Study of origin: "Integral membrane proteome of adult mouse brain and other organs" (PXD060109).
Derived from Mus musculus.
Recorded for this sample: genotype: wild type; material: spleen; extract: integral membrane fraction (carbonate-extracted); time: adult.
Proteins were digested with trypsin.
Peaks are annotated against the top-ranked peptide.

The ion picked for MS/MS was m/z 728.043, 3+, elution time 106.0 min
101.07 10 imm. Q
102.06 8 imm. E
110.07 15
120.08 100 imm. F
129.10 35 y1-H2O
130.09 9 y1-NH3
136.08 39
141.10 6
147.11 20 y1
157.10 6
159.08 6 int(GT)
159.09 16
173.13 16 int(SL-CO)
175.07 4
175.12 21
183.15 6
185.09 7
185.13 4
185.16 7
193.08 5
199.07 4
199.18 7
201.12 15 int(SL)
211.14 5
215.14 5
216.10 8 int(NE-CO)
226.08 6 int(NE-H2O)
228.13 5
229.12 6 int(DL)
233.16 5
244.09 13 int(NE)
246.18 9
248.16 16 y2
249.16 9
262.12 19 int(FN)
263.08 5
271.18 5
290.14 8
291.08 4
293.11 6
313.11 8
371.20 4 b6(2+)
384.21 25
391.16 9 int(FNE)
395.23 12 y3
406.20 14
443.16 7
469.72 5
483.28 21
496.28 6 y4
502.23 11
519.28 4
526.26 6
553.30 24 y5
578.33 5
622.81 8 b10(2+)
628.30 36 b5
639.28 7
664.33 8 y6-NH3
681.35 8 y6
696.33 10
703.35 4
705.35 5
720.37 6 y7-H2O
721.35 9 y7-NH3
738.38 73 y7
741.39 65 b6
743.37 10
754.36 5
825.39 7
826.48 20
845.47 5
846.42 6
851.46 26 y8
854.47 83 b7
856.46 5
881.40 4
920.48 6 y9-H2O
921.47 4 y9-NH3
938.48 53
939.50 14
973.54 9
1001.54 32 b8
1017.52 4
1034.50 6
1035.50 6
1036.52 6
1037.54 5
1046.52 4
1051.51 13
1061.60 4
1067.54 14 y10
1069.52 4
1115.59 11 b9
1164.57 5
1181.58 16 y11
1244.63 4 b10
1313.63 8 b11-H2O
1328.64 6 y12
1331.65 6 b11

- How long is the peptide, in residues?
  A total of 19 residues.

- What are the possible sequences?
  - IRNEDLIFNESLGQGTFTK, probability 0.99

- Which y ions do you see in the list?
  y1, y2, y3, y4, y5, y6, y7, y8, y10, y11 and y12.